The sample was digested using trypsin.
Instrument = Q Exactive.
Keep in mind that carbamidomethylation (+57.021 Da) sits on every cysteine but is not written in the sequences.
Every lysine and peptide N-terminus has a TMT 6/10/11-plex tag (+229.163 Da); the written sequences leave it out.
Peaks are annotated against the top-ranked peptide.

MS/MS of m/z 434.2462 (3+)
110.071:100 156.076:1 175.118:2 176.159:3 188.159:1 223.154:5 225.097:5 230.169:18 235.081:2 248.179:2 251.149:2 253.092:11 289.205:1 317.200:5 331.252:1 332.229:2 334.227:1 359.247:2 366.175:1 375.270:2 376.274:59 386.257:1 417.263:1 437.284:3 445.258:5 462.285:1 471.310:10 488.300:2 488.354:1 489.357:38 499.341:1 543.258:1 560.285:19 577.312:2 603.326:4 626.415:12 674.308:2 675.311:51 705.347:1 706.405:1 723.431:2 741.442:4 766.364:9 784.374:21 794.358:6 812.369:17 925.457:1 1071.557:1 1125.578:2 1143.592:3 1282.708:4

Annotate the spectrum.
376.27 (y1 +K), 489.36 (y2 +I), 626.42 (y3 +H), 741.44 (y4 +D), 317.20 (b1 +S), 445.26 (b2 +Q), 560.29 (b3 +D), 675.31 (b4 +D), 812.37 (b5 +H), 925.46 (b6 +I), 359.25 (y1-17), 723.43 (y4-18), 543.26 (b3-17), 794.36 (b5-18), 289.21 (a1), 417.26 (a2), 784.37 (a5), 223.15 (HI-28 internal), 225.10 (DH-28 internal), 251.15 (HI internal), 253.09 (DH internal), 366.18 (DHI internal), 110.07 (Imm-H), 230.17 (tag ion)

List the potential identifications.
- SQDDHIK (prob. 99%)

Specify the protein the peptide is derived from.
V-type proton ATPase subunit E (NEMVEDRAFT_v1g237075, A7SAS6), residues 86 to 92.

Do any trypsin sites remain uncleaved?
There are none.

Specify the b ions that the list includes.
b1, b2, b3, b4, b5 and b6.

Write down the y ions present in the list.
y1, y2, y3 and y4.